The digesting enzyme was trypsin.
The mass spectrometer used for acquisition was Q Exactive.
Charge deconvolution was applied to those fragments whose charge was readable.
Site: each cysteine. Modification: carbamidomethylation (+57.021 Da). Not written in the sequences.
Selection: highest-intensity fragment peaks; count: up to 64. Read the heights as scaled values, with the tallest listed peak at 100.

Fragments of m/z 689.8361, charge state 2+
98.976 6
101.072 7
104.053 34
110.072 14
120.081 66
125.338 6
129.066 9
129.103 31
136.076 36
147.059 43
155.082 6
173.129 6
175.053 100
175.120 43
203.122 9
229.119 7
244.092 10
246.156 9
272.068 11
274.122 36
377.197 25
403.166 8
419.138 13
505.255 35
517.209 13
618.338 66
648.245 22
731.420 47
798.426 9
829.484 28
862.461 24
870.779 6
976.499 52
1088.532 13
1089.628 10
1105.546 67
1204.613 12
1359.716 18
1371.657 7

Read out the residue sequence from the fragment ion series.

The precursor sits at m/z 689.8361 with charge 2+, so the neutral mass is 1377.658 Da.

y series, C-terminal residue first, counted from water plus a proton (19.018):
y1 175.120: +156.102 = R
y2 246.156: +71.036 = A
y3 377.197: +131.041 = M
y4 505.255: +128.058 = Q
y5 618.338: +113.083 = L/I
y6 731.420: +113.082 = L/I
y7 862.461: +131.041 = M
y8 976.499: +114.038 = N
y9 1105.546: +129.047 = E
y10 1204.613: +99.067 = V
Gap between the last y ion and the whole peptide (MH+): 174.05 = maybe S + S

b ions in order from the N-terminus, measured from a proton (1.007):
b? 175.053: +174.046 = maybe S + S
b? 274.122: +99.069 = V
b? 403.166: +129.044 = E
b? 517.209: +114.043 = N
b? 648.245: +131.036 = M

What the steps support is (174.046 Da)VENMLLQMAR; they leave the rest open. Each L may be isoleucine.

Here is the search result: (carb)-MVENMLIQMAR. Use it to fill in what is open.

174.046: (carb)-M, 174.046 by calculation
Total: 1377.657 Da calculated, 1377.658 Da from the precursor.

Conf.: very likely, 85%
Interpreted peaks: immonium Q at 101.07, immonium M at 104.05, a(1) at 147.06, b(1) at 175.05, y(1) at 175.12, internal-VE at 229.12, internal-EN at 244.09, y(2) at 246.16, b(2) at 274.12, y(3) at 377.20, b(3) at 403.17, y(4) at 505.26, b(4) at 517.21, y(5) at 618.34, b(5) at 648.25, y(6) at 731.42, y(7) at 862.46, y(8) at 976.50, y(9)-NH3 at 1088.53, y(9) at 1105.55, y(10) at 1204.61